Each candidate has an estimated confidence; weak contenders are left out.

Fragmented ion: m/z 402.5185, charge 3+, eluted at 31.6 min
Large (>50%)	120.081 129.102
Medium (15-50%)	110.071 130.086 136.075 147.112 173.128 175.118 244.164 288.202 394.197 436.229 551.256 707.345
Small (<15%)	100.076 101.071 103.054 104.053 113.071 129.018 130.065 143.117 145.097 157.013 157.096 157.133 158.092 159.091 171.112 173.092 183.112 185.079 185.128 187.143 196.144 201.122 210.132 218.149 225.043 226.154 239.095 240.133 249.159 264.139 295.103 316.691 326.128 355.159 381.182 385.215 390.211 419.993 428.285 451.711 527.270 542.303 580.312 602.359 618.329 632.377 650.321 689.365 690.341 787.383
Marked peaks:
m/z 147.112: y1
m/z 390.211: y3
m/z 527.270: y4
m/z 264.139: y4^2
m/z 690.341: y5
m/z 787.383: y6
m/z 394.197: y6^2
m/z 451.711: y7^2
m/z 129.102: y1-18
m/z 130.086: y1-17
m/z 240.133: b3-64
m/z 355.159: b4-64
m/z 381.182: precursor-64^3
m/z 104.053: immonium M
m/z 110.071: immonium H
m/z 136.075: immonium Y
m/z 159.091: immonium W
Assignment: M(ox)GVDPYHGWK
Reliability: 99%
Mods: oxidation on M1 | Formula: C55H76N14O15S | Calculated mass: 1204.5335 Da | Matched intensity: 34% | Bond coverage: 6 of 9 | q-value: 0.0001 | Observed mass: 1204.534 Da | Residues the ladder does not order: M1-V3, G8-W9

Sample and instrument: Enzymatic digestion was performed using trypsin. Acquisition instrument: Q Exactive HF.